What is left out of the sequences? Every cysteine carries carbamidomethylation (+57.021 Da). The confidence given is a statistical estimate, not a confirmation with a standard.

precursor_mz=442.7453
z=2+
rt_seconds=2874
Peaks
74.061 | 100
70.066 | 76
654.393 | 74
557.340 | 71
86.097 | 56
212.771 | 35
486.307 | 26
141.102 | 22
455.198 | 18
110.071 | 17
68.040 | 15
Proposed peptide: [Acetyl]-STPALTPR
Conf.: 0.90
Alternatives: none close
Molecular formula: C38H65N11O13
Explained intensity: 79%
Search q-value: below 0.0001
Protein: Imidazoleglycerol-phosphate dehydratase (hisB, A0AAD3ZYS2)
Position in protein: 2-9
Precursor neutral mass: 883.476 Da
Order not fixed by the main ion series: S1-T2, L5-R8
Peak identities:
70.066 imm. P
74.061 imm. T
86.097 imm. L/I
486.307 y_4
557.340 y_5
654.393 y_6

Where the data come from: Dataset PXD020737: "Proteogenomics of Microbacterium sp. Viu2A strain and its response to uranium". Sample organism: Microbacterium sp. The sample: strain: Viu2A. Digestion: trypsin. Acquisition instrument: Q Exactive HF.